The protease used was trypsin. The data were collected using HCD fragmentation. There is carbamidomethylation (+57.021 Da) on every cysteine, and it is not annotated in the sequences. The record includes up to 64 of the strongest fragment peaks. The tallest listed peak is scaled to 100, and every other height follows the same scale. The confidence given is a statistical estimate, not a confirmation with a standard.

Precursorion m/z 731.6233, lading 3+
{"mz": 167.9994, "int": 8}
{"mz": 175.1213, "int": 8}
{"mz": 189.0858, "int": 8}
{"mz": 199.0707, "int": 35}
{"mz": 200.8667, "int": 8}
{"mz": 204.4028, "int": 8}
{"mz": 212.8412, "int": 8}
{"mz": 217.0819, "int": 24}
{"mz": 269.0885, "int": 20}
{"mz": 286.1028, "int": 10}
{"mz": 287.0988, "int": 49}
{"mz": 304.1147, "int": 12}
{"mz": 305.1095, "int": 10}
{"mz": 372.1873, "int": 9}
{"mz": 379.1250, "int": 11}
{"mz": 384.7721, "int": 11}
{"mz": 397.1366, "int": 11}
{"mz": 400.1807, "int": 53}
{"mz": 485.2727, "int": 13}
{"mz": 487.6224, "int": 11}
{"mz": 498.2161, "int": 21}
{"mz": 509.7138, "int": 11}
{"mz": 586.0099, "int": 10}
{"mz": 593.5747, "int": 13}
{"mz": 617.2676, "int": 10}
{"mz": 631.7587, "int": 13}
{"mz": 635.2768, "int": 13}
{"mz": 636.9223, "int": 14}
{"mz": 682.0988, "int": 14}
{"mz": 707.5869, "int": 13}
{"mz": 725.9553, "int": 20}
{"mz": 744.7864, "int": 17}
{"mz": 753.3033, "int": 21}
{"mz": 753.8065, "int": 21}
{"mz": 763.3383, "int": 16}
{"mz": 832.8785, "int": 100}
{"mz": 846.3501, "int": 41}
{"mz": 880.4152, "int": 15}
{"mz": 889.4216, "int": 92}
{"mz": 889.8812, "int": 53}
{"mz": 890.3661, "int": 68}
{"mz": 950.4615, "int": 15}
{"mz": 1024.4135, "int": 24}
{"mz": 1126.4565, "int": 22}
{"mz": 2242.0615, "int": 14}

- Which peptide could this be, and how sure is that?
  [Gln->pyro-Glu]-QSSESWENHTTCQHCYR 0.99

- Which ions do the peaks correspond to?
  175.1213	y1 +R
498.2161	y3 +CY
635.2768	y4 +H
763.3383	y5 +Q
1024.4135	y7 +TC
631.7587	y9^2 +HT
753.3033	y11^2 +EN
846.3501	y12^2 +W
889.8812	y13^2 +S
199.0707	b2 +[Gln->pyro-Glu]-QS
286.1028	b3 +S
617.2676	y4-18
744.7864	y11-17^2
397.1366	b4-18
725.9553	precursor-17^3
304.1147	internal SSE
753.8065	y11^2 M+1

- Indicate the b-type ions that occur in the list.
  b2 and b3.

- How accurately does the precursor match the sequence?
  The calculated value is m/z 731.6218, and the resulting error is +2.0 ppm.